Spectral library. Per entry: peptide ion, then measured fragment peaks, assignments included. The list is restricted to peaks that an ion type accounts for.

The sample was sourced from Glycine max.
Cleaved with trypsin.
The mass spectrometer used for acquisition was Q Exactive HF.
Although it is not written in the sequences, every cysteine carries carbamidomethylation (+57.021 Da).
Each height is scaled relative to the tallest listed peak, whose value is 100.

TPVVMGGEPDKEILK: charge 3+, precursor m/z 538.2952
129.102[100] [y1-18] 130.086[55] [y1-17] 147.113[81] [y1] 171.113[60] [a2] 199.108[46] [b2]
244.092[17] [internal-GGE] 260.197[32] [y2] 280.166[15] [b3-18] 296.197[29] [internal-PVV] 298.175[38] [b3]
341.182[24] [internal-PDK] 397.245[17] [b4] 421.754[15] [y7^2] 470.221[26] [internal-EPDK] 583.308[23] [internal-PDKEI]
608.816[24] [y11^2] 696.391[30] [internal-PDKEIL] 745.444[15] [y6] 842.497[71] [y7] 1085.585[43] [y10]
ID confidence: 90%

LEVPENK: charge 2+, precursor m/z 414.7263
70.066[11] [immonium P] 72.081[17] [immonium V] 84.045[4] [immonium E-18] 84.081[8] [immonium K-17] 86.097[100] [immonium L/I]
102.055[9] [immonium E] 129.102[20] [y1-18] 130.086[3] [y1-17] 147.113[7] [y1] 169.134[3] [internal-VP-28]
197.128[6] [internal-VP] 199.107[3] [internal-PE-28] 215.139[45] [a2] 227.102[7] [internal-PE] 243.133[42] [b2]
244.129[8] [y4^2] 261.155[22] [y2] 326.170[2] [internal-EVP] 341.145[7] [internal-PEN] 372.184[3] [y3-18]
390.199[3] [y3] 469.238[3] [y4-18] 470.226[3] [y4-17] 487.250[35] [y4] 586.318[10] [y5]
ID confidence: 99%

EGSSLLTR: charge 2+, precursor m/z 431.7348
60.045[22] [immonium S] 74.061[5] [immonium T] 84.045[21] [immonium E-18] 86.097[60] [immonium L/I] 102.055[23] [a1]
117.066[2] [internal-GS-28] 145.061[4] [internal-GS] 147.076[15] [internal-SS-28] 157.061[8] [internal-SS-18] 158.093[5] [y1-17]
159.077[3] [a2] 169.061[25] [b2-18] 173.128[23] [internal-SL-28] 175.072[4] [internal-SS] 175.119[41] [y1]
187.071[7] [b2] 187.145[4] [internal-LT-28] 201.123[8] [internal-SL] 215.138[4] [internal-LT] 256.092[9] [b3-18]
259.141[11] [y2-17] 276.166[56] [y2] 343.125[12] [b4-18] 371.239[4] [y3-18] 372.223[4] [y3-17]
389.250[100] [y3] 502.334[37] [y4] 571.354[2] [y5-18] 589.367[23] [y5] 676.402[7] [y6]
733.415[5] [y7]
ID confidence: 99%

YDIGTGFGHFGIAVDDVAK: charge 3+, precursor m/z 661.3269
143.117[10] [internal-IG-28] 147.113[42] [y1] 159.076[8] [internal-GT] 171.113[14] [internal-IG] 195.088[12] [internal-GH]
200.139[9] [y2-18] 201.123[29] [y2-17] 218.150[59] [y2] 251.102[69] [a2] 279.098[100] [b2]
285.135[8] [internal-HF] 286.139[12] [internal-DIG] 317.218[23] [y3] 330.128[11] [internal-VDD] 342.156[9] [internal-FGH]
399.175[13] [internal-GFGH] 401.165[15] [internal-AVDD] 432.245[24] [y4] 529.255[13] [y5-18] 547.273[19] [y5]
646.337[13] [y6] 716.869[9] [y14^2] 717.375[41] [y7] 787.398[23] [y16-17^2] 795.897[21] [y16^2]
796.398[24] [y16^2 13C] 830.464[8] [y8] 852.446[9] [y17^2] 887.481[38] [y9] 1034.551[36] [y10]
1171.602[8] [y11] 1228.626[9] [y12]
ID confidence: 99%

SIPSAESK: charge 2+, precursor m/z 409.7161
60.045[8] [a1] 70.066[55] [immonium P] 84.045[9] [immonium E-18] 84.081[46] [immonium K-17] 86.097[49] [immonium L/I]
101.108[4] [immonium K] 102.055[7] [immonium E] 129.102[34] [y1-18] 130.086[11] [y1-17] 131.081[3] [internal-SA-28]
141.066[1] [internal-SA-18] 147.112[20] [y1] 157.097[7] [internal-PS-28] 159.076[5] [internal-SA] 167.081[3] [internal-PS-18]
173.128[100] [a2] 185.092[9] [internal-PS] 189.086[2] [internal-ES-28] 201.085[1] [internal-AE] 201.123[14] [b2]
216.134[5] [y2-18] 217.081[2] [internal-ES] 234.144[15] [y2] 238.118[5] [internal-PSA-18] 256.128[6] [internal-PSA]
288.117[4] [internal-SAE] 309.658[23] [y6^2] 345.177[3] [y3-18] 363.187[2] [y3] 385.172[9] [internal-PSAE]
434.223[7] [y4] 521.256[19] [y5] 600.296[2] [y6-18] 618.309[19] [y6]
ID confidence: 99%